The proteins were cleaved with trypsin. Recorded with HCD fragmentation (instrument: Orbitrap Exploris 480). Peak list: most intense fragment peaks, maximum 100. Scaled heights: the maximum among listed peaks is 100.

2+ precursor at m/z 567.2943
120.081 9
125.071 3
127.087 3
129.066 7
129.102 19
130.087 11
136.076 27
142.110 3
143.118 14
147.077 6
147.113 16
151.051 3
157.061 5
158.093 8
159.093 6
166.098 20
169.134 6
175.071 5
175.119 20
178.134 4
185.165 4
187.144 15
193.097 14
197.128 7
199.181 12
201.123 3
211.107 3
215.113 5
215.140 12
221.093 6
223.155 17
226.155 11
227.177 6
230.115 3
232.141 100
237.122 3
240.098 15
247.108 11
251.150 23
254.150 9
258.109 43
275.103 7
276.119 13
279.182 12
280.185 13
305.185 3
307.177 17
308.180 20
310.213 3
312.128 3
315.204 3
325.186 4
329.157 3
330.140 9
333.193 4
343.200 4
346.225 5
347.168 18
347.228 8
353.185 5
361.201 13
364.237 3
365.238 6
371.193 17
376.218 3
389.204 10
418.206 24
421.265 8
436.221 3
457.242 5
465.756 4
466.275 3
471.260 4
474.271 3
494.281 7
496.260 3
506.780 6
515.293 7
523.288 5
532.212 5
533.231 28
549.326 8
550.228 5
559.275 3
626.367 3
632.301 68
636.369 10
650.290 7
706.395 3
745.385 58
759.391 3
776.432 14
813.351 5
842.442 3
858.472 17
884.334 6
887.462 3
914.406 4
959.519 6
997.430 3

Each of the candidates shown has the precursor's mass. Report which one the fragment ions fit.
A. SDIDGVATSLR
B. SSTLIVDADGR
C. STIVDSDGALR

Option B. Matched b and y ions stand at 1 for A, 12 for B and 1 for C.

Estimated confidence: 0.99
What each peak is: 175.119 = y_1, 232.141 = y_2, 347.168 = y_3, 418.206 = y_4, 533.231 = y_5, 632.301 = y_6, 745.385 = y_7, 858.472 = y_8, 959.519 = y_9, 175.071 = b_2, 276.119 = b_3, 389.204 = b_4, 158.093 = y_1-NH3, 215.113 = y_2-NH3, 329.157 = y_3-H2O, 330.140 = y_3-NH3, 471.260 = y_9-H2O^2, 157.061 = b_2-H2O, 258.109 = b_3-H2O, 371.193 = b_4-H2O, 147.077 = a_2, 187.144 = int TL-CO, 197.128 = int TL-H2O, 199.181 = int LI-CO, 215.140 = int TL, 227.177 = int LI